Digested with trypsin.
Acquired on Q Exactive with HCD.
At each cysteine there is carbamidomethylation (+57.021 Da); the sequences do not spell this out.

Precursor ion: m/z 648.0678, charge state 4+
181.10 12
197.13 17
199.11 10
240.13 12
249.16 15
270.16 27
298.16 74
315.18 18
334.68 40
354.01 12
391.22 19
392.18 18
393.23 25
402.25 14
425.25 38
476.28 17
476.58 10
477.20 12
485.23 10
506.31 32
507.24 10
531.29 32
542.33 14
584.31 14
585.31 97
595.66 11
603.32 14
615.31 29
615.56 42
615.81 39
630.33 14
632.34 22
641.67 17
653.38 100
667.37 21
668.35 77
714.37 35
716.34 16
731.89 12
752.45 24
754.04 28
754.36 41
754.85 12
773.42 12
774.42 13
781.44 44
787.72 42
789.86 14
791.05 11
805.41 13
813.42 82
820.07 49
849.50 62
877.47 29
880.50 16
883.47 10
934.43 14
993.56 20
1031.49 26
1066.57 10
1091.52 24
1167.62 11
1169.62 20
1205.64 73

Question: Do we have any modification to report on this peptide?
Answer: No.

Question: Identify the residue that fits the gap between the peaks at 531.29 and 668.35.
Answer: Observed difference: 137.06. Matching residue: histidine (H). Residue mass: 137.06.

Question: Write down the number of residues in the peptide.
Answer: It has 22 residues.

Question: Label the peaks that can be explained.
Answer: 402.25: y(3); 531.29: y(4); 668.35: y(5); 334.68: y(5)^2; 781.44: y(6); 391.22: y(6)^2; 880.50: y(7); 476.28: y(8)^2; 1066.57: y(9); 1167.62: y(10); 584.31: y(10)^2; 714.37: y(12)^2; 476.58: y(12)^3; 716.34: y(18)^3; 754.04: y(19)^3; 787.72: y(20)^3; 820.07: y(21)^3; 615.31: y(21)^4; 1031.49: b(9); 507.24: b(9)-18^2; 477.20: internal PYTD; 615.56: y(21)^4 M+1; 615.81: y(21)^4 M+2

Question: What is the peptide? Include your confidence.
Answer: {"MPTLEDRTSMPYTDAVIHEVQR": "99%"}
Probably mixed in: WKYEKPDGSPVFIAFR (3+, m/z 647.34): 315.18: b(2); 393.23: y(3); 506.31: y(4); 653.38: y(5); 752.45: y(6); 849.50: y(7); 993.56: y(9); 1091.52: b(9); 1205.64: y(11)